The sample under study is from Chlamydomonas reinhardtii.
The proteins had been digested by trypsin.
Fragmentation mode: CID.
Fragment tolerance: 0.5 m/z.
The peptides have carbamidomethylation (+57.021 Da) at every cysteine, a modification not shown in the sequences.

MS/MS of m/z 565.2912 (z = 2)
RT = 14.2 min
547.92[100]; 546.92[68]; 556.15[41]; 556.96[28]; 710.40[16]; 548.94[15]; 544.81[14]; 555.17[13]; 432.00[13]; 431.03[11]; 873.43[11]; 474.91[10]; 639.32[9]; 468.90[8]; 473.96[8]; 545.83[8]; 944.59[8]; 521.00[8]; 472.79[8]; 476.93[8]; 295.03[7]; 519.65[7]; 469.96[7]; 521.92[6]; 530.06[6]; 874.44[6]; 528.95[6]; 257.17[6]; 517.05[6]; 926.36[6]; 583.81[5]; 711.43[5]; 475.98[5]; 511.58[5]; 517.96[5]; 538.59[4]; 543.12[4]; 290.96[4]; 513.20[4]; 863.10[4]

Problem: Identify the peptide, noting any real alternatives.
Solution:
1) NAAYAAGHVAGK	almost certain, 99%

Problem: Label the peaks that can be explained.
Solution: 472.79 [y10^2] | 556.15 [p-H2O^2] | 639.32 [y7] | 710.40 [y8] | 711.43 [y8 M+1] | 873.43 [y9] | 874.44 [y9 M+1] | 926.36 [b10] | 944.59 [y10]

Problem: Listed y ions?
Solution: y7, y8, y9 and y10.

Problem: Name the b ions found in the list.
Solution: b10.